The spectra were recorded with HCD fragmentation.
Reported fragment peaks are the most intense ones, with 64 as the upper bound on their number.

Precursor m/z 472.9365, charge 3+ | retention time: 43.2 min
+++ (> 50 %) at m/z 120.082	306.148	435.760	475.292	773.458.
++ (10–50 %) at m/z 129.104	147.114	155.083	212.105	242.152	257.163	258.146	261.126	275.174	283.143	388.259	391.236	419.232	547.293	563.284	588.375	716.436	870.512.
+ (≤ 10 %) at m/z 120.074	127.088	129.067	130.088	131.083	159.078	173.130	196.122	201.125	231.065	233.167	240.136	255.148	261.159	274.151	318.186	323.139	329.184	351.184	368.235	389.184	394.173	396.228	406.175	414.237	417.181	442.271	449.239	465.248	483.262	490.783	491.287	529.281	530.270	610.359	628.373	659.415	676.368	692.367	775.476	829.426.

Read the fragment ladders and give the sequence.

Precursor m/z 472.9365 at 3+ works out to 1415.788 Da neutral mass.

Start at 19.018 (water plus a proton) and follow the y series from the C-terminus:
y1 147.114: +128.096 = K
y2 275.174: +128.060 = Q
y3 388.259: +113.085 = L/I
y4 475.292: +87.033 = S
y5 588.375: +113.083 = L/I
y6 659.415: +71.040 = A
y7 716.436: +57.021 = G
y8 773.458: +57.022 = G
y9 870.512: +97.054 = P
Spacing between the final y ion and MH+: 546.28 = an unresolved gap

The b series goes from the N-terminus, and its starting value is a proton (1.007):
b2 159.078: +158.071 = a mass that would fit A + S, or G + T
b3 306.148: +147.070 = F
b4 419.232: +113.084 = L/I
b5 547.293: +128.061 = Q
b ion 829.426: +282.133 = an unresolved gap

What the steps support is <158.071>FLQPGGALSLQK; they leave the rest open. Each L may be isoleucine.

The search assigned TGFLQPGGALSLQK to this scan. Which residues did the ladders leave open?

The gap of 158.071 is TG, calculated 158.069.
Total: 1415.777 Da calculated, 1415.788 Da from the precursor.

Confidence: 99%
Assigned peaks:
| m/z | ion |
|---|---|
| 120.082 | imm(F) |
| 127.088 | PG-28 internal |
| 129.067 | GA internal |
| 129.104 | y1-18 |
| 130.088 | y1-17 |
| 131.083 | a2 |
| 147.114 | y1 |
| 155.083 | PG internal |
| 159.078 | b2 |
| 173.130 | LS-28 internal |
| 201.125 | LS internal |
| 212.105 | PGG internal |
| 242.152 | LQ internal |
| 257.163 | y2-18 |
| 258.146 | y2-17 |
| 275.174 | y2 |
| 283.143 | QPG internal |
| 306.148 | b3 |
| 318.186 | GFL internal |
| 329.184 | SLQ internal |
| 388.259 | y3 |
| 391.236 | a4 |
| 396.228 | LQPG internal |
| 419.232 | b4 |
| 435.760 | y9^2 |
| 442.271 | LSLQ internal |
| 475.292 | y4 |
| 483.262 | PGGALS internal |
| 490.783 | y10-18^2 |
| 491.287 | y10-18^2 isotope |
| 529.281 | b5-18 |
| 530.270 | b5-17 |
| 547.293 | b5 |
| 588.375 | y5 |
| 659.415 | y6 |
| 716.436 | y7 |
| 773.458 | y8 |
| 829.426 | b9 |
| 870.512 | y9 |